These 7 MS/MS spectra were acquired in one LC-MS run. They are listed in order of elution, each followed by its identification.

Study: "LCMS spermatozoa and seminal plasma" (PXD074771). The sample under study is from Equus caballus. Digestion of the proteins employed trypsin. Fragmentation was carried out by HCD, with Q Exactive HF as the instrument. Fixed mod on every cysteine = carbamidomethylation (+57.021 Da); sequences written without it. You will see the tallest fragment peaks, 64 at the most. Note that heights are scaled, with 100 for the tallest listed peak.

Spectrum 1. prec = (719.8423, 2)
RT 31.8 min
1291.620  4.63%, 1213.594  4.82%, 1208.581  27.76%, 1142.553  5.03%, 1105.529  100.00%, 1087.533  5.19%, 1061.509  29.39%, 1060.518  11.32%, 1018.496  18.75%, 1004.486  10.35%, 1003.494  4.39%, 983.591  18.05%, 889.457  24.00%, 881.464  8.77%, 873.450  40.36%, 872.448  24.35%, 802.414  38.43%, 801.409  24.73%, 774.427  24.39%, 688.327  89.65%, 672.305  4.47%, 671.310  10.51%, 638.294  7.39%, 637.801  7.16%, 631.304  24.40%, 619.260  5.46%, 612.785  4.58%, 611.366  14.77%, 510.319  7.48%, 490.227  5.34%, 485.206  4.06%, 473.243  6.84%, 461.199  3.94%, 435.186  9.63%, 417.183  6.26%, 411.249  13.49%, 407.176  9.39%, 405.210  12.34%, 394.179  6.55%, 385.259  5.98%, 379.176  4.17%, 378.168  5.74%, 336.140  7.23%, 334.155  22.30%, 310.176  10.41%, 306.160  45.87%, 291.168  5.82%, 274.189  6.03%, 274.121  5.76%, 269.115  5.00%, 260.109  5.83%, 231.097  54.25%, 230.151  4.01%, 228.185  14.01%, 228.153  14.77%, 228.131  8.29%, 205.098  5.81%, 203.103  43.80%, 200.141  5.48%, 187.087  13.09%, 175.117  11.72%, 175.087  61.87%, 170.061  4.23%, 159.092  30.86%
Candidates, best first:
  FWSEDYTVHVR (prob. 0.99)
Intensity explained: 31%; Backbone bonds with an ion: 10 of 10; Order taken from the database: none
Marked peaks: y1+ +R = 175.117 | y2+ +V = 274.189 | y3+ +H = 411.249 | y4+ +V = 510.319 | y5+ +T = 611.366 | y6+ +Y = 774.427 | y7+ +D = 889.457 | y8+ +E = 1018.496 | y9+ +S = 1105.529 | y10+ +W = 1291.620 | b2+ +FW = 334.155 | y9-H2O+ = 1087.533 | y10-NH3++ = 637.801 | a2+ = 306.160 | imm. W = 159.092

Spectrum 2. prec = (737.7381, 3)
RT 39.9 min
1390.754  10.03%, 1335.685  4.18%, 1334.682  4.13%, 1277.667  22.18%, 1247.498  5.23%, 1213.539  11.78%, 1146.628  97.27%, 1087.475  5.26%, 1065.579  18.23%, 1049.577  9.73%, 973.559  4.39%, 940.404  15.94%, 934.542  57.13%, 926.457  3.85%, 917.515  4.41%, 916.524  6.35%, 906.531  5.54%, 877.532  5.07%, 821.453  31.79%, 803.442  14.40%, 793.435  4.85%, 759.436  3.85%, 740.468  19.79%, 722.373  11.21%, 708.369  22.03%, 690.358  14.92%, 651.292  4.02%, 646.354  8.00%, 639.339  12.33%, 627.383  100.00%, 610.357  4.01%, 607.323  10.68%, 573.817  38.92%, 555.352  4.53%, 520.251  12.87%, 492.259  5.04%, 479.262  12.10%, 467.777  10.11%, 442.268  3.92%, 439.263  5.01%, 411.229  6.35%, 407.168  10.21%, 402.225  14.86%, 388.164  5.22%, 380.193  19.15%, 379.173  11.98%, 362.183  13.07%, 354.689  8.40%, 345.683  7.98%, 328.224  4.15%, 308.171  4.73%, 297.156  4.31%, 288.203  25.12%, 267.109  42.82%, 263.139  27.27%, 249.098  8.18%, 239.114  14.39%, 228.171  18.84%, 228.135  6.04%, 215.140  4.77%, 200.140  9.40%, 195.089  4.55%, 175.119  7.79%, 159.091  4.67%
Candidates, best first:
  HEIVQTLLMPDGHIPLEIR (prob. 0.99)
Intensity explained: 78%; Backbone bonds with an ion: 15 of 18; Order taken from the database: H1-E2, P15-E17
Marked peaks: y1+ +R = 175.119 | y2+ +I = 288.203 | y5+ +PLE = 627.383 | y6+ +I = 740.468 | y7+ +H = 877.532 | y7++ = 439.263 | y9+ +DG = 1049.577 | y10+ +P = 1146.628 | y10++ = 573.817 | y12+ +LM = 1390.754 | b2+ +HE = 267.109 | b3+ +I = 380.193 | b4+ +V = 479.262 | b5+ +Q = 607.323 | b6+ +T = 708.369 | b6++ = 354.689 | b7+ +L = 821.453 | b7++ = 411.229 | b8+ +L = 934.542 | b8++ = 467.777 | b9+ +M = 1065.579 | b11+ +PD = 1277.667 | b12+ +G = 1334.682 | y5-NH3+ = 610.357 | b2-H2O+ = 249.098 | b3-H2O+ = 362.183 | b6-H2O+ = 690.358 | b6-H2O++ = 345.683 | b7-H2O+ = 803.442 | b7-H2O++ = 402.225 | b8-NH3+ = 917.515 | a2+ = 239.114 | int. GH = 195.089 | int. TL = 215.140 | int. GHI = 308.171 | int. TLL = 328.224 | int. PDGH = 407.168 | int. IVQT = 442.268 | int. PDGHI = 520.251 | b12+ M+1 = 1335.685
Likely co-fragmented peptide: NLCFPFMGCSNK, charge 2, m/z 737.82; its peaks: b2+ = 228.135 | b3+ = 388.164 | y8+ = 940.404 | y9+ = 1087.475 | y10+ = 1247.498

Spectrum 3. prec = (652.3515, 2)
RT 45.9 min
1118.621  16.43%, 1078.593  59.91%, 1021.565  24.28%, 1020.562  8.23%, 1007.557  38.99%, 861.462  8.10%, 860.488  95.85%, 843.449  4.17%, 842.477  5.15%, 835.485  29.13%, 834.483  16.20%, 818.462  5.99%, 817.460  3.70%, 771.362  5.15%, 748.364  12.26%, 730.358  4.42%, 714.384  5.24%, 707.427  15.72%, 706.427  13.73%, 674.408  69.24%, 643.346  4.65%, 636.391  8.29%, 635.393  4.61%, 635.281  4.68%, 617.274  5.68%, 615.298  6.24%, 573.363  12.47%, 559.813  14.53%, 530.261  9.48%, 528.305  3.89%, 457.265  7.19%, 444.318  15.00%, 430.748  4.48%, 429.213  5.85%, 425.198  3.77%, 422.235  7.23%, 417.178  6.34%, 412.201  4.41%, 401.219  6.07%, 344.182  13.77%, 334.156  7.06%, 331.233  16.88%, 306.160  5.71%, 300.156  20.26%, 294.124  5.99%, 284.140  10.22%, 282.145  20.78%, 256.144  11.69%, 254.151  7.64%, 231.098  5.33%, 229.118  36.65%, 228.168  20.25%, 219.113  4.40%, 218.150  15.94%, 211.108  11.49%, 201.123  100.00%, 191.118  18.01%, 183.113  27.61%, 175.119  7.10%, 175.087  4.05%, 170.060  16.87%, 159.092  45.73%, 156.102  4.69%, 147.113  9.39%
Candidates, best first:
  WPWQASLLFR (prob. 0.90)
Intensity explained: 12%; Backbone bonds with an ion: 5 of 9; Order taken from the database: W1-P2, S6-F9
Marked peaks: y1+ +R = 175.119 | y5+ = 635.393 | y6+ +A = 706.427 | y7+ +Q = 834.483 | y8+ +W = 1020.562 | b2+ +WP = 284.140 | y7-NH3+ = 817.460 | a2+ = 256.144 | precursor-H2O++ = 643.346 | imm. W = 159.092

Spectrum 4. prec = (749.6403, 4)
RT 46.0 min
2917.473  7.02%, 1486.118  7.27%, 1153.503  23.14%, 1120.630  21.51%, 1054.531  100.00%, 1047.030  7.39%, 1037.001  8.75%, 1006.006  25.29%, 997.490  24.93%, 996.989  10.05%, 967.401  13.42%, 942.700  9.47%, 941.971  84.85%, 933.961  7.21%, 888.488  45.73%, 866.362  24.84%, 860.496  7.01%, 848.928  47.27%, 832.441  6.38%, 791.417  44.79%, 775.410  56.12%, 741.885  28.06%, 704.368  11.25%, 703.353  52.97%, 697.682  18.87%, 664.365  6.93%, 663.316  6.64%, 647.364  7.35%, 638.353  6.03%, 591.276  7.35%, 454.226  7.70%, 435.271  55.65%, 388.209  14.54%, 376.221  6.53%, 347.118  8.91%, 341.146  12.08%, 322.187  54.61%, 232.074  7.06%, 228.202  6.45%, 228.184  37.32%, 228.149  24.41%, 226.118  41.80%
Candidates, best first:
  ALHIPDQLPQWDVCNFLVNLQYRR (prob. 0.90)
Intensity explained: 71%; Backbone bonds with an ion: 9 of 23; Order taken from the database: A1-H3, P5-Q7, C14-R24
Marked peaks: y11++ = 741.885 | y12++ +V = 791.417 | y13++ +D = 848.928 | y14++ +W = 941.971 | y15++ +Q = 1006.006 | y16++ +P = 1054.531 | y16+++ = 703.353 | b3+ +ALH = 322.187 | b4+ +I = 435.271 | b7+ +PDQ = 775.410 | b7++ = 388.209 | b8+ +L = 888.488 | y6-NH3+ = 832.441 | y15-H2O++ = 996.989 | y15-NH3++ = 997.490 | a8+ = 860.496 | int. PQ = 226.118 | int. PDQ = 341.146

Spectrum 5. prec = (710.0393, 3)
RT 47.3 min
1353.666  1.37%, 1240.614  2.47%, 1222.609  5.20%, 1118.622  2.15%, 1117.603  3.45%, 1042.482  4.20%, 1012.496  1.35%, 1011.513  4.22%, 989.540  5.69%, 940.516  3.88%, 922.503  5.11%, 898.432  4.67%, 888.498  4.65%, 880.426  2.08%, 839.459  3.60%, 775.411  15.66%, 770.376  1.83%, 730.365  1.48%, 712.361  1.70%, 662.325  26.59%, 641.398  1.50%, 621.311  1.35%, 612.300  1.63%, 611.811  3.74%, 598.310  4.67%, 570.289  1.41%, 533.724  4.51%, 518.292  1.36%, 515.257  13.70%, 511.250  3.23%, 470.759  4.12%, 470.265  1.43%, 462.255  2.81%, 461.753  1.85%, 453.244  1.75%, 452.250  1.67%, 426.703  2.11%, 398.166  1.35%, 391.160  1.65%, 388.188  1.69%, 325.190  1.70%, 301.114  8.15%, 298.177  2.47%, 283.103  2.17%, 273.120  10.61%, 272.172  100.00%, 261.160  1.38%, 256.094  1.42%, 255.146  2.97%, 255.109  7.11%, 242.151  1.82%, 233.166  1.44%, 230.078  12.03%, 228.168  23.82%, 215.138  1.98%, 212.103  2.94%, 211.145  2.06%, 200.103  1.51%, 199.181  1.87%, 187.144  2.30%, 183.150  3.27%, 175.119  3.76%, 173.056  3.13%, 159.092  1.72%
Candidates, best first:
  GDGAPLSTAQLQTLLFGADPR (prob. 0.99)
Intensity explained: 72%; Backbone bonds with an ion: 15 of 20; Order taken from the database: G1-D2, S7-A9, G17-D19
Marked peaks: y1+ +R = 175.119 | y2+ +P = 272.172 | y5+ +GAD = 515.257 | y6+ +F = 662.325 | y7+ +L = 775.411 | y8+ +L = 888.498 | y9+ +T = 989.540 | y10+ +Q = 1117.603 | b2+ +GD = 173.056 | b3+ +G = 230.078 | b4+ +A = 301.114 | b5+ +P = 398.166 | b6+ +L = 511.250 | b9+ +STA = 770.376 | b10+ +Q = 898.432 | b11+ +L = 1011.513 | b13+ +QT = 1240.614 | y2-NH3+ = 255.146 | b4-H2O+ = 283.103 | b10-H2O+ = 880.426 | b13-H2O+ = 1222.609 | a4+ = 273.120 | int. PL-CO = 183.150 | int. TL-CO = 187.144 | int. AQ = 200.103 | int. PL = 211.145 | int. TL = 215.138 | int. LF-CO = 233.166 | int. QL = 242.151 | int. LF = 261.160 | int. PLS = 298.177 | int. FGAD = 391.160 | int. PLSTA = 470.265

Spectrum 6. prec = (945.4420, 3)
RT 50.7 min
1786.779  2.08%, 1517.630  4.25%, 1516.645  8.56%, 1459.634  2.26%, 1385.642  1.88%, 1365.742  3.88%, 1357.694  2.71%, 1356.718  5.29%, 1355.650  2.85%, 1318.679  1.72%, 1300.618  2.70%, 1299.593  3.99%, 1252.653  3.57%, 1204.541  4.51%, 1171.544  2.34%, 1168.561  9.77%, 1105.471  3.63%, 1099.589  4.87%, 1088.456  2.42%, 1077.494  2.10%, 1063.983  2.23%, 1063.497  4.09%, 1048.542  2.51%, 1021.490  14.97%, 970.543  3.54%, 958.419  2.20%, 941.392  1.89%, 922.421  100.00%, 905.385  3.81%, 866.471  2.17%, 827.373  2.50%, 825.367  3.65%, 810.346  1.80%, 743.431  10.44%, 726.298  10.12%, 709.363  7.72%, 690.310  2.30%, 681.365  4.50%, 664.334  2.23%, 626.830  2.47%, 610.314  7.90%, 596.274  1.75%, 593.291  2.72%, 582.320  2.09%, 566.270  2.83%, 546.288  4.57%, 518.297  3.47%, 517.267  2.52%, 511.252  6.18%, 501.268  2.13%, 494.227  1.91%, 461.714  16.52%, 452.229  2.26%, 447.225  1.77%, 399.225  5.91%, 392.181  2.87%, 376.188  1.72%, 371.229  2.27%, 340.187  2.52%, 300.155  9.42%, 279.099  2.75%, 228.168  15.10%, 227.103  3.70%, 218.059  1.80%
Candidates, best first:
  GLEVFYPELGNVGCMFVPVCNNYR (prob. 0.99)
Intensity explained: 67%; Backbone bonds with an ion: 15 of 23; Order taken from the database: G1-E3, P7-L9, G10-V12, N22-R24
Marked peaks: y3+ +NYR = 452.229 | y4+ +N = 566.270 | y5+ +C = 726.298 | y6+ +V = 825.367 | y7+ +P = 922.421 | y7++ = 461.714 | y8+ +V = 1021.490 | y8++ = 511.252 | y9+ +F = 1168.561 | y10+ +M = 1299.593 | y11+ +C = 1459.634 | y12+ +G = 1516.645 | y15+ +GNV = 1786.779 | y18++ +PEL = 1063.497 | b3+ +GLE = 300.155 | b4+ +V = 399.225 | b5+ +F = 546.288 | b6+ +Y = 709.363 | b9+ +PEL = 1048.542 | b12+ +GNV = 1318.679 | y7-NH3+ = 905.385 | b13-H2O+ = 1357.694 | a4+ = 371.229 | a5+ = 518.297 | a6+ = 681.365 | int. GC = 218.059 | int. PE = 227.103 | int. PEL = 340.187 | int. EVF = 376.188

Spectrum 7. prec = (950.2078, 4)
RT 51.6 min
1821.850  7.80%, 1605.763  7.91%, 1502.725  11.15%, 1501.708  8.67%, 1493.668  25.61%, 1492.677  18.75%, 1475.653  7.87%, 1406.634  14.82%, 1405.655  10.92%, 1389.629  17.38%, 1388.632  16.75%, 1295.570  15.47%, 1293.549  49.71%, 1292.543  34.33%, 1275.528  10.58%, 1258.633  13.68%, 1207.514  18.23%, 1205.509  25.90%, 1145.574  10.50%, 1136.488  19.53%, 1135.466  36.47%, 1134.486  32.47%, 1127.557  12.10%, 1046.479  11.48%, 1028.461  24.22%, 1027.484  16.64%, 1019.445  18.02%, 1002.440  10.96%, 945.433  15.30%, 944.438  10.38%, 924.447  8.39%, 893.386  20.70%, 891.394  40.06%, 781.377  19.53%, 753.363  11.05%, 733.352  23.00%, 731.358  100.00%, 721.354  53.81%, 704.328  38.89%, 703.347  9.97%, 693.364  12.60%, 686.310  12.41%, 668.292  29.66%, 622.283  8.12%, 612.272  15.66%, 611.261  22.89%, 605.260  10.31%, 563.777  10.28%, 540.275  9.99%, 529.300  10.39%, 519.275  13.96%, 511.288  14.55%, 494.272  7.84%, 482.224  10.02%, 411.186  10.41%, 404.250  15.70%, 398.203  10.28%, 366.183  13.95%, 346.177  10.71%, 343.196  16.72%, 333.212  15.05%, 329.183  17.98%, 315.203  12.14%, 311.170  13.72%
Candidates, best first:
  SGVVTNYPPSEAEGLYTVISQLSLSADQCPDDASVK (prob. 0.90)
Intensity explained: 57%; Backbone bonds with an ion: 15 of 35; Order taken from the database: S1-V4, T5-Y7, P8-G14, Y16-Q21, S23-L24, P30-D31, S34-K36
Marked peaks: y3+ +SVK = 333.212 | y4+ +A = 404.250 | y5+ +D = 519.275 | y7+ +PD = 731.358 | y7++ = 366.183 | y8+ +C = 891.394 | y9+ +Q = 1019.445 | y10+ +D = 1134.486 | y11+ +A = 1205.509 | y12+ +S = 1292.543 | y14+ +SL = 1492.677 | y15+ +L = 1605.763 | b4+ = 343.196 | b7+ +TNY = 721.354 | b14+ = 1388.632 | b15+ +L = 1501.708 | y3-H2O+ = 315.203 | y12-NH3+ = 1275.528 | y14-NH3+ = 1475.653 | b6-H2O+ = 540.275 | b7-H2O+ = 703.347 | b7-NH3+ = 704.328 | int. ISQ-H2O = 311.170 | int. ISQ = 329.183 | int. PPSE = 411.186 | int. PPSEA = 482.224 | y12+ M+1 = 1293.549 | b14+ M+1 = 1389.629 | y14+ M+1 = 1493.668 | b15+ M+1 = 1502.725